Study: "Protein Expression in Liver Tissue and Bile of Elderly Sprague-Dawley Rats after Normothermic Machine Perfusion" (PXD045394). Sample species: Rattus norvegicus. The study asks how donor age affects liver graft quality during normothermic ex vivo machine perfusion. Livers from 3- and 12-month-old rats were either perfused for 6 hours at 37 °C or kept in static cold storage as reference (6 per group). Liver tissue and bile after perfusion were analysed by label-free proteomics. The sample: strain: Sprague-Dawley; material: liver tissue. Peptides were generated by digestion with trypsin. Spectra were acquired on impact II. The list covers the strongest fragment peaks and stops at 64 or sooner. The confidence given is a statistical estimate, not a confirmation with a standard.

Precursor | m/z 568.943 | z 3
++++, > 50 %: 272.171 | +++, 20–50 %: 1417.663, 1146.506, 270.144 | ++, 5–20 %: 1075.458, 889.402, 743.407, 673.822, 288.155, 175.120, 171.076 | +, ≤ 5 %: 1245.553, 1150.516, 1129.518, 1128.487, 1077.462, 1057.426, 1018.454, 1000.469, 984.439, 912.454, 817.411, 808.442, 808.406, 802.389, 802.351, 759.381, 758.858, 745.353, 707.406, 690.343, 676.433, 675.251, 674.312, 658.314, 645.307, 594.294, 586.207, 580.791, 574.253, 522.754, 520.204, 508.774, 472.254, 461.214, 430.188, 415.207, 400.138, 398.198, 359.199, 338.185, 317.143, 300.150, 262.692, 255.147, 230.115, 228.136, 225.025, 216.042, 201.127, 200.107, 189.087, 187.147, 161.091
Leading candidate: STVAGESGSADTVRDPR
Conf.: secure, 99%
Modifications: none
Formula: C67H113N23O29
Theoretical neutral mass: 1703.8075 Da
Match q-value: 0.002
Peptide ends: one end was not made by the enzyme
Interpreted peaks:
161.09 a2
171.08 b2-18
175.12 y1
189.09 b2
228.14 internal-VAG
255.15 y2-17
270.14 b3-18
272.17 y2
288.16 b3
359.20 b4
398.20 b5-18
472.25 internal-DTVR
580.79 y11(2+)
645.31 y12(2+)
673.82 y13(2+)
743.41 y6
758.86 y15(2+)
912.45 y8-17
1417.66 y14